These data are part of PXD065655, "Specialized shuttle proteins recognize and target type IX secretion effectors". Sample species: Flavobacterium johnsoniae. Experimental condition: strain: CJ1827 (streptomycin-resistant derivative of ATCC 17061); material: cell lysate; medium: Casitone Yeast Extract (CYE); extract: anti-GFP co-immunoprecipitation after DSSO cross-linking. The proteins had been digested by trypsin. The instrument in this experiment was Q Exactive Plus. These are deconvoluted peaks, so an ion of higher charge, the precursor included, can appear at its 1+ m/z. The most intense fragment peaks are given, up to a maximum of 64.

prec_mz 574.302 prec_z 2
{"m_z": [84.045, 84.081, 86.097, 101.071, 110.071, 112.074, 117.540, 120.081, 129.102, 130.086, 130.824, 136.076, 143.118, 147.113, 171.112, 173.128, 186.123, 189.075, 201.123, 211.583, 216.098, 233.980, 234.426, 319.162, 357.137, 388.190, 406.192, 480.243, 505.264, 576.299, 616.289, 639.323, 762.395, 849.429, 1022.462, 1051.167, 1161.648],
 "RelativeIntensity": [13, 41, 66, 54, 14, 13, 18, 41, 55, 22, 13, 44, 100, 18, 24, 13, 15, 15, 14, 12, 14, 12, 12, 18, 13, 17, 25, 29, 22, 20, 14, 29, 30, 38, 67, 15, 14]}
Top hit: GIQSSVAVSDGK
Probability: 99%
Matched intensity: 61%
Protein: Outer membrane protein assembly factor BamB, contains PQQ-like beta-propeller repeat (SAMN05444388_11420, A0A1M5UJD1)
Taxon: Flavobacterium johnsoniae
Neutral mass: 1146.589 Da
Matched peaks:
84.045  imm Q-NH3
84.081  imm K-NH3
86.097  imm L/I
101.071  imm Q
129.102  y1-H2O
130.086  y1-NH3
143.118  a2
147.113  y1
171.112  b2
186.123  y2-H2O
216.098  int(QS)
319.162  y3
406.192  y4
480.243  y10-H2O²⁺
505.264  y5
576.299  y6
762.395  y8
849.429  y9